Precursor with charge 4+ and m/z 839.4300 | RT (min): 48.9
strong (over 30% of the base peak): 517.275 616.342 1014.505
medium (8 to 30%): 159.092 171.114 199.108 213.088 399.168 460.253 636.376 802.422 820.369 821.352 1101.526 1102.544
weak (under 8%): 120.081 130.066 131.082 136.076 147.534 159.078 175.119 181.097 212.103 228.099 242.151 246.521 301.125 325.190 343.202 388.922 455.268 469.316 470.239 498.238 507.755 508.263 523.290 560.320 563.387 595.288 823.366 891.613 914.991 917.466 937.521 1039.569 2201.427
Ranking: {"TPPNLLSTLQ[Deamidated]YPRPSSGTLASASPDWVGPSTR": "moderate, 75%", "TPPNLLSTLQYPRPSSGTLASASPDWVGPSTR isolated at M+1": "very weak, 15%"}
Organism: Homo sapiens
Measured neutral mass: 3353.691 Da
Ions assigned under the best match:
517.275	y5
1014.505	y9
616.342	y6
460.253	y4
802.422	y7
1101.526	y10
399.168	int. PDW
213.088	int. PD
159.092	immonium W
636.376	b6
199.108	b2
171.114	a2
507.755	y9^2
136.076	immonium Y
498.238	int. PDWV
523.290	b5
325.190	int. PNL
343.202	int. GTLA
159.078	int. GT
212.103	int. PN
175.119	y1
181.097	b2-H2O
131.082	int. GT-CO

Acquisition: Organism of origin: Homo sapiens. Protease for the digest: trypsin. Spectra were acquired by HCD fragmentation.